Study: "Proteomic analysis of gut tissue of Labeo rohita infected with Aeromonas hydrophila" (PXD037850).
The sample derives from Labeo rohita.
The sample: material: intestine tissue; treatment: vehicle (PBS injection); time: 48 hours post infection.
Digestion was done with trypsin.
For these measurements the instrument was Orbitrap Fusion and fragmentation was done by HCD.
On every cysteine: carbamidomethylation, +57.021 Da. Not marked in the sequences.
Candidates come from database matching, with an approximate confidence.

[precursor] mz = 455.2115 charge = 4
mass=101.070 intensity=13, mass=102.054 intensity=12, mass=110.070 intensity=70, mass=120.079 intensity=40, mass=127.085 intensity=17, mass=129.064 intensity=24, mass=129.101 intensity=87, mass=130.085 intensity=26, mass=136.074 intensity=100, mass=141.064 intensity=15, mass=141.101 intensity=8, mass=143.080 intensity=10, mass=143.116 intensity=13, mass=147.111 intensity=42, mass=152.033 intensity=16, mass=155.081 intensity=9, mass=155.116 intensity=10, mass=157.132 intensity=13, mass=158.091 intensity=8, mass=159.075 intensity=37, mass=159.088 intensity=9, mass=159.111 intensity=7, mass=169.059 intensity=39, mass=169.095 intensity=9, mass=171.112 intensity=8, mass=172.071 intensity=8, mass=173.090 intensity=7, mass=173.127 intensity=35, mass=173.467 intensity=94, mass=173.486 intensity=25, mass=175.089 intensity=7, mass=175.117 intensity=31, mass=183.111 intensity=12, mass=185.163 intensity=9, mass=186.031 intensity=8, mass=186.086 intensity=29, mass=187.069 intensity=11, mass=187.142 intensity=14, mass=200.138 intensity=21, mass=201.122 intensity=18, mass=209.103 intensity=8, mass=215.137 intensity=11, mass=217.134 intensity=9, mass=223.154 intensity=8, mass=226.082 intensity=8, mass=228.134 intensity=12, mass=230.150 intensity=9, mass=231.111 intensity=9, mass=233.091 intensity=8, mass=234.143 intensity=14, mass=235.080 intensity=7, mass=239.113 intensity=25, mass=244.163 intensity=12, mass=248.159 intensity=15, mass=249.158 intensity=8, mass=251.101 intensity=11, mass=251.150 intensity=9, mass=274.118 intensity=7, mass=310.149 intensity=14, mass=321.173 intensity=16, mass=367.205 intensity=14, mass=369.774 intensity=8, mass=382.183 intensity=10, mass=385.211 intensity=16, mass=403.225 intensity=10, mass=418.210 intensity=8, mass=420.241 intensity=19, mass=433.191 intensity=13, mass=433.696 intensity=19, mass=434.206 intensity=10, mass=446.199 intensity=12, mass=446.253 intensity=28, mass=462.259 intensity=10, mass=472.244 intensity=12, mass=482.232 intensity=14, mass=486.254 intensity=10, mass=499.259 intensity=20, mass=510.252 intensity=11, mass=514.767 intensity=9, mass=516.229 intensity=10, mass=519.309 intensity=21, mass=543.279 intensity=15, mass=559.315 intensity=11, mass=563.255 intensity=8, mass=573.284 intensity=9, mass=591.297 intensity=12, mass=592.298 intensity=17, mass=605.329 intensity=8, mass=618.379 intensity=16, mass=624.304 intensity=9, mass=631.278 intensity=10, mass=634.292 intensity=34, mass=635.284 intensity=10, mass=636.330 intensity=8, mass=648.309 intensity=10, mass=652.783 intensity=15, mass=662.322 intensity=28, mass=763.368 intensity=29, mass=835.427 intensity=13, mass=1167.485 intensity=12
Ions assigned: 147.111 -> y1 | 248.159 -> y2 | 385.211 -> y3 | 499.259 -> y4 | 662.322 -> y5 | 763.368 -> y6 | 382.183 -> y6++ | 652.783 -> y11++ | 186.086 -> b2 | 129.101 -> y1-H2O | 130.085 -> y1-NH3 | 230.150 -> y2-H2O | 367.205 -> y3-H2O | 482.232 -> y4-NH3 | 169.059 -> b2-NH3 | 634.292 -> b6-NH3 | 158.091 -> a2 | 310.149 -> THA internal | 101.070 -> imm Q | 110.070 -> imm H | 136.074 -> imm Y
Peptide: GQNLTHAMDSTYNHTK
Match confidence: 90%
Monoisotopic mass: 1816.8162 Da
Source protein: Retinol dehydrogenase 12 (H4Q32_019623, A0ABQ8LMQ9)
Location: 219-234
Species: Labeo rohita